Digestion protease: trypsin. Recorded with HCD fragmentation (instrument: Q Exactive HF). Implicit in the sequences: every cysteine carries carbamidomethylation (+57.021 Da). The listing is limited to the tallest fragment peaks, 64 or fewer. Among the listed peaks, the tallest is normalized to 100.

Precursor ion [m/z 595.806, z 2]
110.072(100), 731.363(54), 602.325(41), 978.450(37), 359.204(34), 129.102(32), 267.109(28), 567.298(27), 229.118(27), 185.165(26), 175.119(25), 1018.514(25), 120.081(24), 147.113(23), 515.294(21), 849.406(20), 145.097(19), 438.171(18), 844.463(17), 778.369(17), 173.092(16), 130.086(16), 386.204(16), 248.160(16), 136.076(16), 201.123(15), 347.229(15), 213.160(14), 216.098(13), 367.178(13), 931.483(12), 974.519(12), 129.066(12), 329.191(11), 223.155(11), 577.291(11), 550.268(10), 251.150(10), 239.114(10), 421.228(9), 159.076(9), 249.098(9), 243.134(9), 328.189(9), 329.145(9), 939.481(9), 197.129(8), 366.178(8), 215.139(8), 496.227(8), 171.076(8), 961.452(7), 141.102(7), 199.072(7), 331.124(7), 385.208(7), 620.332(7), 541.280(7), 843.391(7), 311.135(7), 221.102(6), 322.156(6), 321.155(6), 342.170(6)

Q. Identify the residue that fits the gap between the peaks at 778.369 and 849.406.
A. Gap 71.037: alanine (A), residue mass 71.037.

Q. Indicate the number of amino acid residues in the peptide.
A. The peptide is 11 residues long.

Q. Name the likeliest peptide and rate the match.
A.
- VLEASNSSLDR [confident]

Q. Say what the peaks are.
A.
* 175.119 = y1
* 577.291 = y5
* 778.369 = y7
* 849.406 = y8
* 978.450 = y9
* 213.160 = b2
* 386.204 = y3-NH3
* 185.165 = a2

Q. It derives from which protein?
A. Protein HMF1 (HMF1, P40037), residues 63 to 73.

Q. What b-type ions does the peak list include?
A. b2.